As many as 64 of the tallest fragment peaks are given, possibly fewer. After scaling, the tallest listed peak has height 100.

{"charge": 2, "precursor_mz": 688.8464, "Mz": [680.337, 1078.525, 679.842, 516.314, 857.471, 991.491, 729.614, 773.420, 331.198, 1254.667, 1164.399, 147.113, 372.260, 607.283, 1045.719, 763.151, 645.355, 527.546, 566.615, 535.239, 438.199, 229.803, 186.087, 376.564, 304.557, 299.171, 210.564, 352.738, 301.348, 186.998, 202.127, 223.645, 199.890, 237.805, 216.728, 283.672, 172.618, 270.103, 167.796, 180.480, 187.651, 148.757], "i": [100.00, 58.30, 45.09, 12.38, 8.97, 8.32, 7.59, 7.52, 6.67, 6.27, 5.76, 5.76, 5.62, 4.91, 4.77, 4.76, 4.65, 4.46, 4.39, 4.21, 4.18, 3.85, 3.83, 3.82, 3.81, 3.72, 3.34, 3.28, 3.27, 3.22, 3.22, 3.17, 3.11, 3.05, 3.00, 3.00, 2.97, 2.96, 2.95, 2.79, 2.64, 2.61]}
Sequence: QGISSMQESGPKK - 99%
Modified residues: none; Molecular formula: C56H97N17O21S; Monoisotopic mass: 1375.6766 Da; Matched intensity: 68%; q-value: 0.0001; Protein match: General transcription factor IIE subunit 2 (Gtf2e2, Q9D902); Location: 241-253; Organism: Mus musculus; Observed mass: 1375.678 Da; Order not fixed by the main ion series: Q1-G2, S5-M6, S9-G10, P11-K12
Explained peaks: precursor-NH3++ at 680.337, y10+ at 1078.525, precursor-H2O++ at 679.842, y5+ at 516.314, y9+ at 991.491, y7+ at 773.420, y1+ at 147.113, y3+ at 372.260, b12-NH3++ at 607.283, y6+ at 645.355, b2+ at 186.087, b3+ at 299.171

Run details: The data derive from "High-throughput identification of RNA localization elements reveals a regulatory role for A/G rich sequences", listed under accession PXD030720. The origin of the sample is Mus musculus. For digestion, trypsin was used. The data come from Q Exactive HF. Processing: isotope clusters collapsed and converted to charge 1; other peaks left as measured.